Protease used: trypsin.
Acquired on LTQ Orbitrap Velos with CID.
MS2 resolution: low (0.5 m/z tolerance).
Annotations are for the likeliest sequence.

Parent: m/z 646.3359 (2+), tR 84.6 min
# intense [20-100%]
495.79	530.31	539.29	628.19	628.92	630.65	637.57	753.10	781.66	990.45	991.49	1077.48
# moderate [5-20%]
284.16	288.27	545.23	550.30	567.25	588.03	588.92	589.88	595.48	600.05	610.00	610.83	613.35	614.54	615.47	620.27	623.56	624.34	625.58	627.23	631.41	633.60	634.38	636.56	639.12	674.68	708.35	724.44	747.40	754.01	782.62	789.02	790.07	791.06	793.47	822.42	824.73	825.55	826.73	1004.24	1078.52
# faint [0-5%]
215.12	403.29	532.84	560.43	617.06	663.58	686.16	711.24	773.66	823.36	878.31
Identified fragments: [(288.27, "y2"), (545.23, "y5"), (708.35, "y6"), (822.42, "y7"), (990.45, "y9"), (495.79, "y9++"), (1077.48, "y10"), (539.29, "y10++"), (589.88, "y11++"), (215.12, "b2"), (747.40, "b7"), (530.31, "y10-H2O++"), (284.16, "b3-H2O"), (567.25, "b6-NH3"), (637.57, "parent-H2O++"), (823.36, "y7 M+1"), (991.49, "y9 M+1"), (1078.52, "y10 M+1")]
Top candidate: ITSPANYAADLR
Match probability: 0.99
Monoisotopic mass: 1290.6568 Da | Error: +0.3 ppm | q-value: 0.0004 | Precursor neutral mass: 1290.657 Da | Residues the ladder does not order: P4-A5, A8-D10, L11-R12